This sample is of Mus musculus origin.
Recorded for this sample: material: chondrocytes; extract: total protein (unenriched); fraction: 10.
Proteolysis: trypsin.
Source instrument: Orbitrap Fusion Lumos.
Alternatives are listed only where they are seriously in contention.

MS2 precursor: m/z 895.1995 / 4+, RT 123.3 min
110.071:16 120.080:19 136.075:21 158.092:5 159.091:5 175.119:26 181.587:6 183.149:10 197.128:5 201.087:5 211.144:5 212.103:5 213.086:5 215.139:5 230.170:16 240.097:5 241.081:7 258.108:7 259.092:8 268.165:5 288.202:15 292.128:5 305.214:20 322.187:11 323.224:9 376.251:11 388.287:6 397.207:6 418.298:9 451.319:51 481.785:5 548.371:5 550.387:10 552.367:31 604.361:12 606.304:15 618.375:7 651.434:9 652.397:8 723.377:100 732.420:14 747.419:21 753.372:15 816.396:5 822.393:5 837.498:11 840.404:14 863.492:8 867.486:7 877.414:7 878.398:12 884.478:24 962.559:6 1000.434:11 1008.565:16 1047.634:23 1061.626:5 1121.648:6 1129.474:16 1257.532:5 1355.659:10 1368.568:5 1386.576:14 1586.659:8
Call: (tmtpro)-ADDFSC(cam)EQEEAFLLAEEEIPLGEVTK(tmtpro), probability 99%
Monoisotopic mass: 3576.7679 Da
Organism: Mus musculus
Neutral mass: 3576.769 Da
Peak labels: 451.319 -> y1 +K(tmtpro), 552.367 -> y2 +T, 651.434 -> y3 +V, 837.498 -> y5 +GE, 1047.634 -> y7 +PL, 376.251 -> b1 +(tmtpro)-A, 606.304 -> b3 +DD, 753.372 -> b4 +F, 840.404 -> b5 +S, 1000.434 -> b6 +C(cam), 1129.474 -> b7 +E, 1257.532 -> b8 +Q, 1386.576 -> b9 +E, 1586.659 -> b11 +EA, 822.393 -> b5-H2O, 1368.568 -> b9-H2O, 268.165 -> PLG internal, 397.207 -> PLGE internal, 120.080 -> imm(F), 305.214 -> whole tag